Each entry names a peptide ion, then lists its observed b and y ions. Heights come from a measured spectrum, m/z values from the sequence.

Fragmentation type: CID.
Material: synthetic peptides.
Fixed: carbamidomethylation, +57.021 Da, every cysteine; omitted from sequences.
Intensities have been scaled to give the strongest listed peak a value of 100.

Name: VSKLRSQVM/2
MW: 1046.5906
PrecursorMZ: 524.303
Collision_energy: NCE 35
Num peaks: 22
150.058 4 y1
187.108 5 b2
214.647 2 b4++
249.127 12 y2
310.663 2 y5++
315.203 7 b3
336.214 4 b6++
377.185 2 y3
400.243 35 b7++
428.287 12 b4
431.252 91 y7++
449.777 100 b8++
464.217 4 y4
474.768 51 y8++
584.388 14 b5
620.318 28 y5
671.420 2 b6
733.403 46 y6
799.478 33 b7
861.497 14 y7
898.547 12 b8
948.530 4 y8

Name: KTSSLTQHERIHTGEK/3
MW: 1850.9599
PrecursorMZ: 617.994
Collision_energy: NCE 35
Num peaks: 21
230.150 2 b2
333.177 1 y3
420.738 2 y7++
434.225 4 y4
506.757 1 b9++
517.298 1 b5
553.789 6 y9++
571.283 2 y5
584.807 1 b10++
668.342 8 y11++
684.367 1 y6
709.879 5 b12++
724.884 4 y12++
760.402 2 b13++
768.400 7 y13++
788.913 1 b14++
811.916 50 y14++
840.469 3 y7
853.434 38 b15++
862.440 100 y15++
1106.570 1 y9

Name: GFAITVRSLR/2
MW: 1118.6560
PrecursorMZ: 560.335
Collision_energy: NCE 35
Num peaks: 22
175.119 45 y1
205.097 59 b2
276.134 93 b3
288.203 14 y2
315.706 9 y5++
366.230 7 y6++
375.235 43 y3
389.218 9 b4
416.737 2 b8++
422.772 26 y7++
458.290 45 y8++
473.279 3 b9++
490.266 10 b5
531.336 16 y4
589.334 3 b6
630.405 10 y5
731.452 34 y6
745.436 26 b7
832.468 22 b8
844.536 9 y7
915.573 9 y8
945.552 100 b9

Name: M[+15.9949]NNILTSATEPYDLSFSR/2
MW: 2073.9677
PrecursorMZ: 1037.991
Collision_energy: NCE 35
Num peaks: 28
376.129 3 b3
409.219 3 y3
489.213 11 b4
496.251 9 y4
557.264 1 y9++
602.297 6 b5
609.336 7 y5
686.823 5 y12++
703.344 4 b6
724.362 4 y6
790.376 2 b7
861.413 5 b8
887.426 1 y7
962.461 5 b9
984.479 100 y8
1091.504 18 b10
1113.521 19 y9
1214.569 31 y10
1285.606 16 y11
1351.620 2 b12
1372.638 24 y12
1466.647 2 b13
1473.686 27 y13
1579.731 4 b14
1586.770 19 y14
1666.763 1 b15
1699.854 2 y15
1813.831 2 b16

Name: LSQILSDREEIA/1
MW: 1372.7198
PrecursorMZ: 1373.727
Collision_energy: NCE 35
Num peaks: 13
442.266 1 b4
555.350 2 b5
617.325 64 y5
732.352 2 y6
819.384 4 y7
913.510 16 b8
932.468 4 y8
1042.553 17 b9
1045.552 5 y9
1171.595 100 b10
1173.611 6 y10
1260.643 3 y11
1284.679 35 b11

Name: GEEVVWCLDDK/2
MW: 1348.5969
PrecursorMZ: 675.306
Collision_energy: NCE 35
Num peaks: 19
262.140 7 y2
316.114 11 b3
377.167 14 y3
415.182 21 b4
468.218 3 y7++
490.251 10 y4
514.251 38 b5
582.274 6 y9++
646.795 5 y10++
650.281 37 y5
700.330 21 b6
836.361 100 y6
860.361 9 b7
935.429 47 y7
973.445 16 b8
1034.498 13 y8
1088.472 9 b9
1163.540 5 y9
1203.499 4 b10

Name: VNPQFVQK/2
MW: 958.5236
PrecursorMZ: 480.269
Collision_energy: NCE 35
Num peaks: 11
147.113 2 y1
214.119 33 b2
275.171 1 y2
374.240 63 y3
430.735 8 y7++
439.230 1 b4
521.308 3 y4
649.367 1 y5
685.367 1 b6
746.420 100 y6
813.425 3 b7

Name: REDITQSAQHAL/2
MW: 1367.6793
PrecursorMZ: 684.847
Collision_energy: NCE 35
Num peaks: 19
286.151 1 b2
340.198 8 y3
401.178 9 b3
451.222 2 b8++
468.257 3 y4
514.262 5 b4
515.252 1 b9++
539.294 2 y5
583.781 76 b10++
615.310 3 b5
619.300 100 b11++
626.326 5 y6
743.368 6 b6
754.384 1 y7
830.400 4 b7
855.432 4 y8
901.437 11 b8
968.516 5 y9
1029.496 38 b9

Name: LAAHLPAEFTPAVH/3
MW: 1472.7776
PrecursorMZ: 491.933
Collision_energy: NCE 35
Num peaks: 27
156.077 3 y1
185.128 2 b2
212.121 9 y4++
255.145 2 y2
262.645 7 y5++
326.182 2 y3
336.179 15 y6++
337.703 6 b7++
393.224 4 b4
400.701 4 y7++
402.224 34 b8++
423.235 100 y4
475.758 44 b9++
484.745 3 y9++
506.309 6 b5
524.283 30 y5
526.282 56 b10++
603.361 1 b6
645.336 11 y12++
659.861 3 b13++
671.351 27 y6
674.398 10 b7
680.854 4 y13++
800.394 2 y7
803.441 25 b8
950.509 7 b9
1051.557 3 b10

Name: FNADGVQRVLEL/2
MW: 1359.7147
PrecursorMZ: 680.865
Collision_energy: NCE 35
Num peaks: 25
261.145 7 y2
262.119 6 b2
333.156 2 b3
374.229 5 y3
444.720 2 b8++
448.183 4 b4
473.297 2 y4
494.254 4 b9++
505.204 1 b5
514.790 1 y9++
550.796 24 b10++
604.273 4 b6
607.330 11 y11++
615.317 100 b11++
629.398 12 y5
732.331 3 b7
757.457 13 y6
856.525 2 y7
888.432 9 b8
913.547 10 y8
987.501 23 b9
1028.573 7 y9
1099.611 9 y10
1100.585 54 b10
1229.627 2 b11

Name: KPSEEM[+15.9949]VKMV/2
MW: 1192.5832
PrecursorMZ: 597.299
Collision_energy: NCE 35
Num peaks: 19
226.155 8 b2
249.127 14 y2
359.657 2 b6++
377.222 7 y3
441.209 2 y7++
442.230 3 b4
473.239 12 b8++
476.290 2 y4
533.251 13 y9++
538.759 100 b9++
571.272 5 b5
623.326 3 y5
718.308 6 b6
752.368 3 y6
817.376 37 b7
881.411 7 y7
945.471 33 b8
968.443 9 y8
1065.495 11 y9